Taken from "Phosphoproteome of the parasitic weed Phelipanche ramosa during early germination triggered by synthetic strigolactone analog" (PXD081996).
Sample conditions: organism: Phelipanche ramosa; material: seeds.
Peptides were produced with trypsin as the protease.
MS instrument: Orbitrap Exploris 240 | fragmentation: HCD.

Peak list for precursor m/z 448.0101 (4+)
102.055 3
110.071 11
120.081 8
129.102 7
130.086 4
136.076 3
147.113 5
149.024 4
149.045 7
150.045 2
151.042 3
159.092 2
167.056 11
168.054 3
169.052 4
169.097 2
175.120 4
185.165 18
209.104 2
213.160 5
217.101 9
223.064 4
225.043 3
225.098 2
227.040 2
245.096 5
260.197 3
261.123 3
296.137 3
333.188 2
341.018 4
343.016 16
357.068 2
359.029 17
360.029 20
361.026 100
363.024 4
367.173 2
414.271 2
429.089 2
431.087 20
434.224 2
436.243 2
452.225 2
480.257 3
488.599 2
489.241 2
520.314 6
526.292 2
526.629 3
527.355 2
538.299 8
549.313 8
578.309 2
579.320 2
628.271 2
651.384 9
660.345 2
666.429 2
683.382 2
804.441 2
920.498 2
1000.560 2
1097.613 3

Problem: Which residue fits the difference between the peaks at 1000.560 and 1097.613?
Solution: Here the gap is 97.053, a match for proline (P) with its residue mass of 97.053.

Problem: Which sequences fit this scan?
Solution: LVLASHAPPVFHPYIK
Confidence in the match: 0.99
Alternative assignments: none close

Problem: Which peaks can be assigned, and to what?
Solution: 110.071 (H immonium) | 120.081 (F immonium) | 129.102 (y1-H2O) | 130.086 (y1-NH3) | 136.076 (Y immonium) | 147.113 (y1) | 185.165 (a2) | 213.160 (b2) | 260.197 (y2) | 296.137 (int. ASH) | 367.173 (int. ASHA) | 488.599 (y13+++) | 520.314 (y4) | 526.292 (y14+++) | 526.629 (y14+++ isotope) | 549.313 (y9++) | 578.309 (int. PPVFH) | 804.441 (y6) | 1000.560 (y8) | 1097.613 (y9)

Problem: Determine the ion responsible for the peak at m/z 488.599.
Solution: At m/z 488.599: y13+++, corresponding to the last 13 residues (ASHAPPVFHPYIK), charge 3+.